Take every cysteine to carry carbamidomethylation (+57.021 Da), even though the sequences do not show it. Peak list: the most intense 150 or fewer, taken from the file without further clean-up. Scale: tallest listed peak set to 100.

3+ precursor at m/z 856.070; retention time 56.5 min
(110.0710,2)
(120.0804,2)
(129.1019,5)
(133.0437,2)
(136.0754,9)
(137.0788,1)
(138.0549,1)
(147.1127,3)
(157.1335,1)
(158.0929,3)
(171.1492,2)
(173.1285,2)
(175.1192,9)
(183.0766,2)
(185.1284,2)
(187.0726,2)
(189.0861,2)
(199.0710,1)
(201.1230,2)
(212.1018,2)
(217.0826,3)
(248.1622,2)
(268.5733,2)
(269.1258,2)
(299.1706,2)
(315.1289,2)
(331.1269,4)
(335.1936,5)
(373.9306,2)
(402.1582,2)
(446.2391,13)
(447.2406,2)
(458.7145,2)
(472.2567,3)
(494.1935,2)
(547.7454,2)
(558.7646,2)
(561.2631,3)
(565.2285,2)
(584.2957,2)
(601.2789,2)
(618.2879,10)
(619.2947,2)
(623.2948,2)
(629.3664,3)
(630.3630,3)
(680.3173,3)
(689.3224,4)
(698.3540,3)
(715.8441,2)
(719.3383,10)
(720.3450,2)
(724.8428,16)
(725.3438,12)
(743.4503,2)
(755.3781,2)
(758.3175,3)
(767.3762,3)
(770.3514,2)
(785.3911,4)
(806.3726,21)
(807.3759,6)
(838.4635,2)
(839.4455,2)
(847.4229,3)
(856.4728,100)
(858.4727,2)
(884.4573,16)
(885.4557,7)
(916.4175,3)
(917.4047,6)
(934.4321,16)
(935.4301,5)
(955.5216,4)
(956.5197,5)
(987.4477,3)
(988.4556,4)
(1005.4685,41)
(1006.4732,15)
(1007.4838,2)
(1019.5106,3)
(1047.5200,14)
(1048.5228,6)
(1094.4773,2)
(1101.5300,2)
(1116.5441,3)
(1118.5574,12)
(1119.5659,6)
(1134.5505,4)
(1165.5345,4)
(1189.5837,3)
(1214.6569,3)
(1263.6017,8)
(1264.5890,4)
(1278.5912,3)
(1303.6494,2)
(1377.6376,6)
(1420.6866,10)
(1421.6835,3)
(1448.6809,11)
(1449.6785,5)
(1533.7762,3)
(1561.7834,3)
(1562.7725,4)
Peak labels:
m/z 175.1192: y1+
m/z 446.2391: y4+
m/z 561.2631: y5+
m/z 618.2879: y6+
m/z 719.3383: y7+
m/z 806.3726: y8+
m/z 934.4321: y9+
m/z 1005.4685: y10+
m/z 1118.5574: y11+
m/z 1189.5837: y12+
m/z 1303.6494: y13+
m/z 201.1230: b2+
m/z 472.2567: b4+
m/z 698.3540: b6+
m/z 785.3911: b7+
m/z 884.4573: b8+
m/z 1047.5200: b9+
m/z 1134.5505: b10+
m/z 1263.6017: b11+
m/z 1377.6376: b12+
m/z 689.3224: b12++
m/z 1448.6809: b13+
m/z 724.8428: b13++
m/z 1561.7834: b14+
m/z 158.0929: y1-NH3+
m/z 916.4175: y9-H2O+
m/z 917.4047: y9-NH3+
m/z 458.7145: y9-H2O++
m/z 987.4477: y10-H2O+
m/z 988.4556: y10-NH3+
m/z 1101.5300: y11-NH3+
m/z 767.3762: b7-H2O+
m/z 1116.5441: b10-H2O+
m/z 623.2948: b11-H2O++
m/z 680.3173: b12-H2O++
m/z 715.8441: b13-H2O++
m/z 173.1285: a2+
m/z 1420.6866: a13+
m/z 1533.7762: a14+
m/z 157.1335: AI-CO internal
m/z 185.1284: AI internal
m/z 187.0726: DA internal
m/z 199.0710: ES-H2O internal
m/z 217.0826: ES internal
m/z 331.1269: SEN internal
m/z 494.1935: YSEN internal
m/z 136.0754: immonium Y
m/z 137.0788: immonium Y M+1
m/z 447.2406: y4+ M+1
m/z 619.2947: y6+ M+1
m/z 720.3450: y7+ M+1
m/z 725.3438: b13++ M+1
m/z 807.3759: y8+ M+1
m/z 885.4557: b8+ M+1
m/z 935.4301: y9+ M+1
m/z 1006.4732: y10+ M+1
m/z 1007.4838: y10+ M+2
m/z 1048.5228: b9+ M+1
m/z 1119.5659: y11+ M+1
m/z 1421.6835: a13+ M+1
m/z 1449.6785: b13+ M+1
Candidate peptides:
  SLDRPESVYSENAIAQSTGDAAER (near certain)
Bond coverage: 18 of 23 | From protein: Ppg3 (TGME49_221630, S8FE23) | Protein positions: 1818-1841 | Protein's organism: Toxoplasma gondii | Precursor neutral mass: 2565.188 Da

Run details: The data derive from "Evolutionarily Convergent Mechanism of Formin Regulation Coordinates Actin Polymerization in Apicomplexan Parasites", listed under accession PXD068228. The sample was prepared from Toxoplasma gondii ME49. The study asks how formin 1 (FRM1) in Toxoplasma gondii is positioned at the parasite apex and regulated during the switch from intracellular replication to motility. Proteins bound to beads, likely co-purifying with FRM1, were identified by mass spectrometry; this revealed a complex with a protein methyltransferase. Recorded for this sample: strain: ME49; extract: in-gel tryptic digest. Cleavage enzyme: trypsin. The instrument was Orbitrap Eclipse.